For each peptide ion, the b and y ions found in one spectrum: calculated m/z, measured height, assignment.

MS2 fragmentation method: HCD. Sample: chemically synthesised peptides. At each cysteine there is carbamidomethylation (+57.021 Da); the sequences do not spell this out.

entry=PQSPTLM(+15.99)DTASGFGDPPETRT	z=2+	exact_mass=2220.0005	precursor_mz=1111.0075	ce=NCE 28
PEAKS
226.119 (103) b2,
276.167 (9) y2,
313.151 (105) b3,
377.214 (54) y3,
511.251 (13) b5,
603.310 (22) y5,
624.335 (20) b6,
700.362 (1000) y6,
771.371 (15) b7,
872.411 (17) y8,
886.398 (23) b8,
954.936 (21) y18^2+,
987.445 (9) b9,
998.452 (20) y19^2+,
1019.479 (14) y9,
1058.482 (6) b10,
1076.501 (23) y10,
1145.514 (15) b11,
1163.533 (30) y11,
1202.536 (6) b12,
1234.570 (32) y12,
1335.618 (28) y13,
1349.604 (7) b13,
1450.645 (24) y14,
1521.653 (80) b15,
1597.680 (15) y15,
1908.864 (11) y18

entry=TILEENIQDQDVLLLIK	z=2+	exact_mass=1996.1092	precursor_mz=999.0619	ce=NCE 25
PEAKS
147.113 (189) y1,
215.139 (606) b2,
260.197 (418) y2,
328.223 (311) b3,
373.281 (606) y3,
457.266 (281) b4,
486.365 (336) y4,
586.308 (188) b5,
592.848 (11) y10^2+,
599.449 (252) y5,
649.390 (8) y11^2+,
698.517 (98) y6,
700.351 (310) b6,
706.411 (18) y12^2+,
770.933 (39) y13^2+,
813.435 (472) b7,
813.544 (120) y7,
835.454 (69) y14^2+,
891.996 (264) y15^2+,
941.494 (59) b8,
941.603 (151) y8,
948.538 (5) y16^2+,
1056.521 (34) b9,
1056.630 (470) y9,
1184.688 (1000) y10,
1297.773 (268) y11,
1299.606 (33) b11,
1398.675 (38) b12,
1411.816 (329) y12,
1511.759 (42) b13,
1540.858 (214) y13,
1624.843 (32) b14,
1669.901 (121) y14,
1737.927 (11) b15,
1782.985 (53) y15,
1851.011 (6) b16

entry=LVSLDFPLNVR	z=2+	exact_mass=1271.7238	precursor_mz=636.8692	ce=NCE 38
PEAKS
175.119 (264) y1,
213.160 (483) b2,
299.687 (41) y5^2+,
300.192 (163) b3,
501.314 (61) y4,
598.367 (751) y5,
745.436 (1000) y6,
860.462 (524) y7,
973.547 (138) y8,
1060.579 (764) y9,
1159.647 (56) y10

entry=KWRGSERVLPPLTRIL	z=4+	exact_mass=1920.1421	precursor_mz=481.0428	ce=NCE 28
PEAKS
132.102 (18) y1,
245.186 (5) y2,
251.671 (12) y4^2+,
333.854 (5) b8^3+,
356.739 (21) y6^2+,
371.549 (140) b9^3+,
401.287 (29) y3,
403.900 (1000) b10^3+,
405.266 (65) y7^2+,
436.251 (82) b11^3+,
450.744 (4) b7^2+,
465.289 (5) y12^3+,
473.945 (22) b12^3+,
502.335 (515) y4,
507.628 (5) b13^3+,
536.330 (4) y14^3+,
556.820 (364) b9^2+,
559.662 (16) b14^3+,
598.356 (116) y15^3+,
605.346 (39) b10^2+,
615.419 (198) y5,
710.415 (18) b12^2+,
712.472 (160) y6,
809.524 (6) y7